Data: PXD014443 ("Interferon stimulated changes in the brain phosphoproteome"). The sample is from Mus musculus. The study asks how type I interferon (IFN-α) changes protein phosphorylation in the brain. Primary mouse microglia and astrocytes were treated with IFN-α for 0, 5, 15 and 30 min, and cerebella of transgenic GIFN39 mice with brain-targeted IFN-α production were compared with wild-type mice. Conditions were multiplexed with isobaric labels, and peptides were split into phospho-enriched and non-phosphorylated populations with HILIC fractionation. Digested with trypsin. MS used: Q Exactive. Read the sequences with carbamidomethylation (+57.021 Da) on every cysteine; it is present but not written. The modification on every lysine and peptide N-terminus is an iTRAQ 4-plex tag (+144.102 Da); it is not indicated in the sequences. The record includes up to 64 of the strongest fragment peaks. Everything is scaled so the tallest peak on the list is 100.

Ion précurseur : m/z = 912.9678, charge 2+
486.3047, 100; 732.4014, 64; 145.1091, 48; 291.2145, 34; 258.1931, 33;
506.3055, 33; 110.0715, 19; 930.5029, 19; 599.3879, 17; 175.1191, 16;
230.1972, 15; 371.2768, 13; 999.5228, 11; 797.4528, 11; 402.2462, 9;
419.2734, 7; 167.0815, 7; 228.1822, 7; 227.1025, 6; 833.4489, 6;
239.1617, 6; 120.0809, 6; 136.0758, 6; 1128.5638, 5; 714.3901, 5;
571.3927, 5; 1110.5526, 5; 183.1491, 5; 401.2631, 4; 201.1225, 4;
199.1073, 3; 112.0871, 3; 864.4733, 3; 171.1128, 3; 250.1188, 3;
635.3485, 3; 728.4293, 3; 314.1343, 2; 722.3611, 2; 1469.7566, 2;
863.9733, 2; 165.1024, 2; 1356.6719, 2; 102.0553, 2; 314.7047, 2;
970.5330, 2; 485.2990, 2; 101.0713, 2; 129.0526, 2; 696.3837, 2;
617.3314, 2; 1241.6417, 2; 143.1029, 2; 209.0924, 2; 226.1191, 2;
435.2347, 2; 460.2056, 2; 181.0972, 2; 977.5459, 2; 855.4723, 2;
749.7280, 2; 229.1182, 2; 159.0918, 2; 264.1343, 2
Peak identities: 291.2145 -> y1 +K, 419.2734 -> y2 +Q, 506.3055 -> y3 +S, 635.3485 -> y4 +E, 732.4014 -> y5 +P, 833.4489 -> y6 +T, 930.5029 -> y7 +P, 258.1931 -> b1 +L, 371.2768 -> b2 +I, 486.3047 -> b3 +D, 599.3879 -> b4 +L, 728.4293 -> b5 +E, 401.2631 -> y2-H2O, 402.2462 -> y2-NH3, 617.3314 -> y4-H2O, 714.3901 -> y5-H2O, 999.5228 -> y8-H3PO4, 1128.5638 -> y9-H3PO4, 1241.6417 -> y10-H3PO4, 1356.6719 -> y11-H3PO4, 1469.7566 -> y12-H3PO4, 797.4528 -> b6-H3PO4, 230.1972 -> a1, 571.3927 -> a4, 863.9733 -> p-H3PO4^2+, 171.1128 -> PT-CO internal, 181.0972 -> PT-H2O internal, 199.1073 -> PT internal, 201.1225 -> ID-CO internal, 209.0924 -> PE-H2O internal, 227.1025 -> PE internal, 229.1182 -> ID internal, 314.1343 -> PES internal, 101.0713 -> imm. Q, 102.0553 -> imm. E, 145.1091 -> whole tag, 864.4733 -> p-H3PO4^2+ 13C
Peptide: LIDLES[Phospho]PTPESQK, probability 0.99
Mods: phosphorylation on S6 | Calculated mass: 1823.9161 Da | Matched intensity: 81% | Precursor neutral mass: 1823.921 Da